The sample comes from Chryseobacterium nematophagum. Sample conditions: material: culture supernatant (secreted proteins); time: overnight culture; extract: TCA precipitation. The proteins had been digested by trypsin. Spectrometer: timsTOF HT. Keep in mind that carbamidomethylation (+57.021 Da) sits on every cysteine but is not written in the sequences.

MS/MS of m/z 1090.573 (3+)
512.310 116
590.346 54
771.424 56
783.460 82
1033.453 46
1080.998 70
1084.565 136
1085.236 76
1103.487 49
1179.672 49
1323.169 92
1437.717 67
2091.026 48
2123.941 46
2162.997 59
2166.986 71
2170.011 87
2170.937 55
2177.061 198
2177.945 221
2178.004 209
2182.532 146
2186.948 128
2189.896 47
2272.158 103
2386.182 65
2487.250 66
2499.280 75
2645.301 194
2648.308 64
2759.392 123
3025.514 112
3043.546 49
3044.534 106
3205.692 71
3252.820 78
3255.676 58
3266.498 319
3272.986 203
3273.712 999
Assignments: 771.424 -> y7; 1179.672 -> y11; 590.346 -> y11 2+; 2272.158 -> y21; 2487.250 -> y23; 2645.301 -> y25; 1323.169 -> y25 2+; 3043.546 -> y29; 512.310 -> b5; 783.460 -> b8; 2091.026 -> b20; 2386.182 -> b23; 2499.280 -> b24; 3025.514 -> y29-H2O; 2170.011 -> b21-H2O; 1084.565 -> prec-H2O 3+; 3044.534 -> y29 isotope
First choice: IIGIDLGTTNSCVAVM[Oxidation]EGKDPVVIPNAEGKR
Confidence: good, 90%
Modifications: oxidation on M16
Calculated monoisotopic mass: 3268.6795 Da
Cleavages seen: 8 of 30
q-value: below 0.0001
From protein: Chaperone protein DnaK (dnaK, A0A3M7LBM4)
Location: 4-34
Taxon: Chryseobacterium nematophagum
Order not shown by the fragments: G3-D5, G7-T8, T9-N10, S11-D20, P21-V23, P25-R31